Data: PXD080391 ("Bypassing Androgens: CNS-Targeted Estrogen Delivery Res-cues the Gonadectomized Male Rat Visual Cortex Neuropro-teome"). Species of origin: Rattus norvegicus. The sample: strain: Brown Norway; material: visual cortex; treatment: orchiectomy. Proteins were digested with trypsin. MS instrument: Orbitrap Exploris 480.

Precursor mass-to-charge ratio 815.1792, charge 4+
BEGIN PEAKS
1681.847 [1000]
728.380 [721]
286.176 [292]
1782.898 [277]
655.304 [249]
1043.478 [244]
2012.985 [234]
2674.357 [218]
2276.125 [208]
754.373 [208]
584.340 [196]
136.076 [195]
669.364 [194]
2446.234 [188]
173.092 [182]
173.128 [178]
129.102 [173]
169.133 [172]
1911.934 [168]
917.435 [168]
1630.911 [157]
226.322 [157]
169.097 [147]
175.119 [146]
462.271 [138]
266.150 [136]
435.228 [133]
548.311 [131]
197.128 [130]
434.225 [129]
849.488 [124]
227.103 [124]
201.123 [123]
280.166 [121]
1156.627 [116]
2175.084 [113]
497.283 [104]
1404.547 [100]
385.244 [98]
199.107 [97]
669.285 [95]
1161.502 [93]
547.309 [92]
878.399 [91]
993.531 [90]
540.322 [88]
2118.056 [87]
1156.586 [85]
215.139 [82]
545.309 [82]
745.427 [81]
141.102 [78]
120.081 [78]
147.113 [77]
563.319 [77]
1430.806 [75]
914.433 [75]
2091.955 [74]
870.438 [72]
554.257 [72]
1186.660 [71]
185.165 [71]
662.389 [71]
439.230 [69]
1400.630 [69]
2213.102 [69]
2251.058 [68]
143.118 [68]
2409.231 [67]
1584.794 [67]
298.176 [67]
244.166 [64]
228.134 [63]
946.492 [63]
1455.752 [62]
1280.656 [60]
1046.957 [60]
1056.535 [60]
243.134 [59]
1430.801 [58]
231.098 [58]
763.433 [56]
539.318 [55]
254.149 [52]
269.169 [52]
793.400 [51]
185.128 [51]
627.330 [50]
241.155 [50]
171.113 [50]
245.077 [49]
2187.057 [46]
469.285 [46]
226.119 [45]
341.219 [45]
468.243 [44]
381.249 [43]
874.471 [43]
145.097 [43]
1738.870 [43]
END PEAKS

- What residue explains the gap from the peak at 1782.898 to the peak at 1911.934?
  It works out to 129.036, which fits glutamate (E) (residue mass 129.043).

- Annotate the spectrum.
  y1+ +R (175.119), y5+ (497.283), y11+ (1156.627), y14+ +PAM (1455.752), y14++ (728.380), y15+ +E (1584.794), y16+ +P (1681.847), y17+ +T (1782.898), y18+ +E (1911.934), y19+ +T (2012.985), y20++ +V (1056.535), y21+ +T (2213.102), y22++ +V (1156.586), y23+ +P (2409.231), y26+ +PPA (2674.357), b2+ +TA (173.092), b3+ +L (286.176), b4+ +V (385.244), b6+ +QA (584.340), b9+ +PPA (849.488), y25-NH3++ (1280.656), a2+ (145.097), int. PGA (226.119), int. APP (266.150), int. PVT-H2O (280.166), int. PVT (298.176), int. LVQ (341.219), int. PPAPV (462.271), int. PPAPVT (563.319), int. PVTVTE (627.330), immonium Y (136.076)

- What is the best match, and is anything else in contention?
  TALVQAPPAPVTVTETPEPAMPSGVYRPPGAR (0.99)
Probably co-isolated: ITQHFSAEELEDEYVTDYTR [z=3] - b2+ (215.139), y3+ (439.230), y4+ (554.257), y5+ (655.304), y6+ (754.373), b8+ (914.433), y7+ (917.435), b9+ (1043.478), y9+ (1161.502), b12+ (1400.630)